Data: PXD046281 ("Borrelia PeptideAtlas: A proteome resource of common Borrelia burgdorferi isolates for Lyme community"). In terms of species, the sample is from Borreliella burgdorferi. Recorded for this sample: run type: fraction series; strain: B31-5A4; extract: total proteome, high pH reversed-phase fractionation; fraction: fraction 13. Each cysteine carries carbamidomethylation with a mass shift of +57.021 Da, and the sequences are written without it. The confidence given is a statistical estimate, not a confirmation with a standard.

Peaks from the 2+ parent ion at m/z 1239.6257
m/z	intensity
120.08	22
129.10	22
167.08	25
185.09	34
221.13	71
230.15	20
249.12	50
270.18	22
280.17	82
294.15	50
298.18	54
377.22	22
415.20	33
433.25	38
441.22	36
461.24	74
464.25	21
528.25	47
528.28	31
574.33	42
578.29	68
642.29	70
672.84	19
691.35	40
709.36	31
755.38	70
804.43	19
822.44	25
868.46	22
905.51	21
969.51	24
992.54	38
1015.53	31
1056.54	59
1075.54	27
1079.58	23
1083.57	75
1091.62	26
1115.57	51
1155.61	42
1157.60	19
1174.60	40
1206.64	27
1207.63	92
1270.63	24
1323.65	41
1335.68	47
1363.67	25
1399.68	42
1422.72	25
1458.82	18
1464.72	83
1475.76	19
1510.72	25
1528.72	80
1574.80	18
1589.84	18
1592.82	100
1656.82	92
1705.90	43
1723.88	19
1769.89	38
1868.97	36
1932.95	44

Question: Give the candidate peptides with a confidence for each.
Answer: TFPSIYIKEEDVSTIINSFM[Oxidation]K - near certain

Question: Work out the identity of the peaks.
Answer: F immonium at 120.08, y1-H2O at 129.10, internal PS-H2O at 167.08, internal PS at 185.09, a2 at 221.13, y2-CH4SO at 230.15, b2 at 249.12, internal PSI-H2O at 280.17, y2 at 294.15, internal PSI at 298.18, y3-CH4SO at 377.22, b4-H2O at 415.20, y3 at 441.22, internal PSIY at 461.24, y4-CH4SO at 464.25, y4 at 528.25, b5-H2O at 528.28, internal PSIYI at 574.33, y5-CH4SO at 578.29, y5 at 642.29, b6-H2O at 691.35, b6 at 709.36, y6 at 755.38, b7-H2O at 804.43, b7 at 822.44, y7 at 868.46, y8-CH4SO at 905.51, y8 at 969.51, y9-CH4SO at 992.54, y9 at 1056.54, b9 at 1079.58, y19-CH4SO²⁺ at 1083.57, y10-CH4SO at 1091.62, y19²⁺ at 1115.57, y10 at 1155.61, y11-CH4SO at 1206.64, precursor-CH4SO²⁺ at 1207.63, y11 at 1270.63, b11 at 1323.65, y12-CH4SO at 1335.68, y12 at 1399.68, b12 at 1422.72, y13-CH4SO at 1464.72, y13-H2O at 1510.72, y13 at 1528.72, y14-CH4SO at 1592.82, y14 at 1656.82, y15-CH4SO at 1705.90, b15 at 1723.88, y15 at 1769.89, y16-CH4SO at 1868.97, y16 at 1932.95

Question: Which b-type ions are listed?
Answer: b2, b6, b7, b9, b11, b12 and b15.

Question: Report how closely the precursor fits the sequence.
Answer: The deviation from the calculated m/z of 1239.6273 is -1.3 ppm.

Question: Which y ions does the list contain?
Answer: y2, y3, y4, y5, y6, y7, y8, y9, y10, y11, y12, y13, y14, y15, y16 and y19.

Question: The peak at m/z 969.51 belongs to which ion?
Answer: That peak, m/z 969.51, is y8: the last 8 residues (TIINSFMK), charge 1+.